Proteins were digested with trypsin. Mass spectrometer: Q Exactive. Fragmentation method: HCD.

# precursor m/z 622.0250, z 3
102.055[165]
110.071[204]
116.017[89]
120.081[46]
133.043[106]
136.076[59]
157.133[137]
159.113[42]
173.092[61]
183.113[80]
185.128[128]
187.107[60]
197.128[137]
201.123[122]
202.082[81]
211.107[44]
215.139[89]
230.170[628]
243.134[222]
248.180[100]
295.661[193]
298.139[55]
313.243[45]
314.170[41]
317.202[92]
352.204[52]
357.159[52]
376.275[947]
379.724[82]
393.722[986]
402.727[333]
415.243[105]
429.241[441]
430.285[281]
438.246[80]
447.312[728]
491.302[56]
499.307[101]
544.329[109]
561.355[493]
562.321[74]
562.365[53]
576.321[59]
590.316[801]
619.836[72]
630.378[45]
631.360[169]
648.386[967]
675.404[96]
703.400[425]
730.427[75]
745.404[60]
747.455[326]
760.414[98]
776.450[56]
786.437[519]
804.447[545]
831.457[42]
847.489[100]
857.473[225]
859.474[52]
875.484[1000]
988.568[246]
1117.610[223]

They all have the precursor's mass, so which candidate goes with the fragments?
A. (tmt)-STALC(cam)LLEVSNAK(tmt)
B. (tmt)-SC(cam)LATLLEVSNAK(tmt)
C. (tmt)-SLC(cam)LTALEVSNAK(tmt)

C: (tmt)-SLC(cam)LTALEVSNAK(tmt). How many b and y ions does each candidate match? 9 for A, 10 for B and 13 for C.

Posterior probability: 99%
Identified fragments:
b6 875.48
y4 648.39
y1 376.28
b3 590.32
y2 447.31
tag ion 230.17
b5 804.45
b5-H2O 786.44
y3 561.36
b4 703.40
y5 747.46
b2 430.29
b7 988.57
b6-H2O 857.47
b8 1117.61
internal-LE 243.13
y4-NH3 631.36
imm(E) 102.06
internal-LT-H2O 197.13
internal-AL-CO 157.13
internal-AL 185.13
y3-NH3 544.33
imm(C(cam)) 133.04
a6 847.49
a4 675.40
b1 317.20
internal-LT 215.14
internal-SN 202.08
y5-NH3 730.43
a3 562.32
internal-TA 173.09
internal-VS 187.11
a5 776.45
y6-NH3 859.47
y4-H2O 630.38
internal-VS-CO 159.11
internal-ALE 314.17